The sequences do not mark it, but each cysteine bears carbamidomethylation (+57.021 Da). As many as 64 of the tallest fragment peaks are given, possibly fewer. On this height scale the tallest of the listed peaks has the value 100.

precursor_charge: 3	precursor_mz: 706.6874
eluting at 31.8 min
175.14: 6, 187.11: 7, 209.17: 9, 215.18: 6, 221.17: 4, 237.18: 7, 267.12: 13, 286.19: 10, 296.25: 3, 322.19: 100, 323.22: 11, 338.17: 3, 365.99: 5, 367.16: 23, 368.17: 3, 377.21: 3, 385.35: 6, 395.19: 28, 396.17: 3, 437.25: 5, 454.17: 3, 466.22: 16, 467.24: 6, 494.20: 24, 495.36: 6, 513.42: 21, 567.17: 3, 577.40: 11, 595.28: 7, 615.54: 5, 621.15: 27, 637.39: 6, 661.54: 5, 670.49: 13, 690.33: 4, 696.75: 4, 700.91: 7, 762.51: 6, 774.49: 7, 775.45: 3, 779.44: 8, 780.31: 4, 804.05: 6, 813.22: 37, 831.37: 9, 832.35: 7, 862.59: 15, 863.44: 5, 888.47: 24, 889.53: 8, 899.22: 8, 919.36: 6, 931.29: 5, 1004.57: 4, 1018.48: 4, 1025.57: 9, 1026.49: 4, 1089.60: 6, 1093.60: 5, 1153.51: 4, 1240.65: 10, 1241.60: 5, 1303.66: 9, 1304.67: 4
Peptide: GAEHVTIAVSGAHGGHTVDFR, 99%
Elemental formula: C91H140N30O29
Calculated mass: 2117.0402 Da
Matched intensity: 73%
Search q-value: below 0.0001
Organism: Mycolicibacterium smegmatis
Measured neutral mass: 2117.040 Da
Order not fixed by the main ion series: G1-H4, I7-A8, G11-A12, T17-V18
Fragment ions:
175.14,y1
322.19,y2
437.25,y3
637.39,y5
774.49,y6
831.37,y7
888.47,y8
1025.57,y9
513.42,y9^2
1153.51,y11
577.40,y11^2
1240.65,y12
670.49,y13^2
762.51,y15^2
813.22,y16^2
862.59,y17^2
395.19,b4
494.20,b5
595.28,b6
779.44,b8
1093.60,b12
899.22,b19^2
377.21,b4-18
690.33,b7-18
1004.57,b11-18
367.16,a4
466.22,a5
621.15,y12^2 or y18^3
396.17,b4 isotope
495.36,b5 isotope
775.45,y6 isotope
780.31,b8 isotope
889.53,y8 isotope
1026.49,y9 isotope
1241.60,y12 isotope

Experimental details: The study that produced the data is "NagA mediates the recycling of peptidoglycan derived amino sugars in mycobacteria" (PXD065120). Source organism: Mycolicibacterium smegmatis. Sample conditions: material: whole cells; medium: Middlebrook 7H9; time: mid-exponential phase (OD600 0.8); genotype: nagA deletion mutant. enzyme=trypsin. Instrument used: Orbitrap Fusion. Low-resolution MS/MS; allow 0.5 m/z on fragment masses.